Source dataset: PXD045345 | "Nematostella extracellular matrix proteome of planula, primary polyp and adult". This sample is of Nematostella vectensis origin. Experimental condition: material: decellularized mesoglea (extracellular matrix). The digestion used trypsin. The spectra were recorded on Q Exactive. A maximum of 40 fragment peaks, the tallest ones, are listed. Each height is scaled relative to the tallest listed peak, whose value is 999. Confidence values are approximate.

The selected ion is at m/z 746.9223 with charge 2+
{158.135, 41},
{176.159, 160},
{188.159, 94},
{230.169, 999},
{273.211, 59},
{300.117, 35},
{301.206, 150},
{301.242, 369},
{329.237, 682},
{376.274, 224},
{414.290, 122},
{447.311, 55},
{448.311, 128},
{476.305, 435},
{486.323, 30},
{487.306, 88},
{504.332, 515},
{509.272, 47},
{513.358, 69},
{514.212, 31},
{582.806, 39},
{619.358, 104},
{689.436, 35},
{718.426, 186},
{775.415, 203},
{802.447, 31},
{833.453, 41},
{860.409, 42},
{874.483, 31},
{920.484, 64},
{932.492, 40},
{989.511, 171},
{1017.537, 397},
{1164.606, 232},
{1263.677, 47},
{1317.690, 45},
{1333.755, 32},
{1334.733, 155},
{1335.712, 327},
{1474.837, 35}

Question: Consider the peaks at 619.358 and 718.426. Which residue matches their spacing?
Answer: The spacing of 99.068 matches valine (V), whose residue mass is 99.068.

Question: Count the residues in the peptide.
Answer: The peptide has 9 residues.

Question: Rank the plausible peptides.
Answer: [TMT6plex]-VFPSDVDQK[TMT6plex] - 99%

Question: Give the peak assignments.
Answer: intact tag at 230.169, PSD internal at 300.117, a1 at 301.242, b1 at 329.237, y1 at 376.274, a2 at 448.311, b2 at 476.305, y2-H2O at 486.323, y2-NH3 at 487.306, y2 at 504.332, y7^2 at 509.272, PSDVD internal at 514.212, y8^2 at 582.806, y3 at 619.358, y4 at 718.426, b5 at 775.415, y5 at 833.453, b6 at 874.483, y6 at 920.484, b7 at 989.511, y7 at 1017.537, y8 at 1164.606

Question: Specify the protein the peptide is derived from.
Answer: Calreticulin (NEMVEDRAFT_v1g61368, A7RK57), residues 83 to 91.

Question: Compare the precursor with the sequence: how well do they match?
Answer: Theoretical m/z 746.9242; mass error -2.6 ppm.

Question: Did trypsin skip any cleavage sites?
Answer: Missed cleavages: none.

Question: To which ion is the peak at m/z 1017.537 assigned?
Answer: Identity of m/z 1017.537: y7 - the last 7 residues (PSDVDQK), charge 1+.